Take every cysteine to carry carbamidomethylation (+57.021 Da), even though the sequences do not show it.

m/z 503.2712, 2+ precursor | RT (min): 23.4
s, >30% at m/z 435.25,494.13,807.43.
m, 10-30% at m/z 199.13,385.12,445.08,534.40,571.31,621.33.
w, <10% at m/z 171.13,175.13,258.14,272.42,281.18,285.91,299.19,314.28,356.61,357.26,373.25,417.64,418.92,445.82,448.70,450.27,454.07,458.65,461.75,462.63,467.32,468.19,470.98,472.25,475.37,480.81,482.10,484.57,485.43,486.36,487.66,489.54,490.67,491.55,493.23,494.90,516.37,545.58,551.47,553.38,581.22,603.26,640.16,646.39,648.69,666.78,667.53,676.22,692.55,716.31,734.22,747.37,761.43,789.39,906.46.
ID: VVDASVYPR, probability 99%
Mods: none; Chemical formula: C45H72N12O14; Theoretical neutral mass: 1004.5291 Da; Error: -1.2 ppm; Backbone bonds with an ion: 8 of 8; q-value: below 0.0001; Protein match: Oxygen-dependent choline dehydrogenase like protein (HYQ45_006115, A0A8I2ZPI1)
Assignments: 171.13 -> a2, 175.13 -> y1, 199.13 -> b2, 272.42 -> y2, 314.28 -> b3, 357.26 -> a4, 385.12 -> b4, 435.25 -> y3, 472.25 -> b5, 494.13 -> p-H2O 2+, 534.40 -> y4, 553.38 -> b6-H2O, 571.31 -> b6, 621.33 -> y5, 716.31 -> b7-H2O, 789.39 -> y7-H2O, 807.43 -> y7, 906.46 -> y8

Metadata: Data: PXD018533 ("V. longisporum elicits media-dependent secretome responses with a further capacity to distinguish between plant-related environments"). The sample originates from Verticillium longisporum. Sample conditions: strain: Vl43; material: culture supernatant (exoproteome); medium: simulated xylem medium; time: 4 days in test medium after 4 days pre-culture. Protease for the digest: trypsin. Spectra from LTQ Orbitrap Velos, fragmentation method CID. Low-resolution MS/MS; allow 0.5 m/z on fragment masses.